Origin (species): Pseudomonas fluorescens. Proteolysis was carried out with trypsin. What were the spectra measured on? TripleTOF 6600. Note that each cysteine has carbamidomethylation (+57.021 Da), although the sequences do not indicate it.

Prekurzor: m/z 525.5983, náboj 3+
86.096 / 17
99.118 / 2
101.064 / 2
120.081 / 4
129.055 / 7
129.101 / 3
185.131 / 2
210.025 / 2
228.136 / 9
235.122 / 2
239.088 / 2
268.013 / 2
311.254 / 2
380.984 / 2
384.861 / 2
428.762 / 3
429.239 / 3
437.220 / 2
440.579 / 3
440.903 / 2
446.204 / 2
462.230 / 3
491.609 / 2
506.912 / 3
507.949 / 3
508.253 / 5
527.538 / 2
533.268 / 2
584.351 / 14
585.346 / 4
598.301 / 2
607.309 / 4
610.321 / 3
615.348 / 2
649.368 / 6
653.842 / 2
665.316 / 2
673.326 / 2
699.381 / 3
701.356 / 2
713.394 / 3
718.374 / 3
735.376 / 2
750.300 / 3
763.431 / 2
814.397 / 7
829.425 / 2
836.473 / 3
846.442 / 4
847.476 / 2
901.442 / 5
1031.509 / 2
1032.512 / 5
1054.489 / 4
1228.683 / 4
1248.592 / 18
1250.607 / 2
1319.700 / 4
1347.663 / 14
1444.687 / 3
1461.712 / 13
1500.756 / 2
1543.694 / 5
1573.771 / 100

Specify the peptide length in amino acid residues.
Its length is 13 residues.

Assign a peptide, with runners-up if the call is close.
INVSEWQNNKQSK
Estimated confidence: 99%

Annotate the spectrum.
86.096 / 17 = immonium L/I
99.118 / 2 = ?
101.064 / 2 = ?
120.081 / 4 = ?
129.055 / 7 = ?
129.101 / 3 = y1-H2O
185.131 / 2 = ?
210.025 / 2 = ?
228.136 / 9 = b2
235.122 / 2 = ?
239.088 / 2 = ?
268.013 / 2 = ?
311.254 / 2 = ?
380.984 / 2 = ?
384.861 / 2 = ?
428.762 / 3 = ?
429.239 / 3 = ?
437.220 / 2 = ?
440.579 / 3 = ?
440.903 / 2 = ?
446.204 / 2 = ?
462.230 / 3 = ?
491.609 / 2 = ?
506.912 / 3 = ?
507.949 / 3 = ?
508.253 / 5 = y8-NH3²⁺
527.538 / 2 = ?
533.268 / 2 = ?
584.351 / 14 = ?
585.346 / 4 = ?
598.301 / 2 = b10-H2O²⁺
607.309 / 4 = b10²⁺
610.321 / 3 = ?
615.348 / 2 = ?
649.368 / 6 = ?
653.842 / 2 = ?
665.316 / 2 = ?
673.326 / 2 = ?
699.381 / 3 = ?
701.356 / 2 = y6-NH3
713.394 / 3 = ?
718.374 / 3 = y6
735.376 / 2 = ?
750.300 / 3 = ?
763.431 / 2 = ?
814.397 / 7 = ?
829.425 / 2 = y7-NH3
836.473 / 3 = ?
846.442 / 4 = y7
847.476 / 2 = ?
901.442 / 5 = ?
1031.509 / 2 = ?
1032.512 / 5 = y8
1054.489 / 4 = ?
1228.683 / 4 = ?
1248.592 / 18 = y10
1250.607 / 2 = ?
1319.700 / 4 = ?
1347.663 / 14 = y11
1444.687 / 3 = y12-NH3
1461.712 / 13 = y12
1500.756 / 2 = ?
1543.694 / 5 = ?
1573.771 / 100 = ?

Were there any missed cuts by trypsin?
1, C-terminal to K10.

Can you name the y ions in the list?
y6, y7, y8, y10, y11 and y12.

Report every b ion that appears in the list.
b2 and b10.

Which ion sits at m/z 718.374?
m/z: 718.374 | Ion: y6 | Description: the last 6 residues (NNKQSK), charge 1+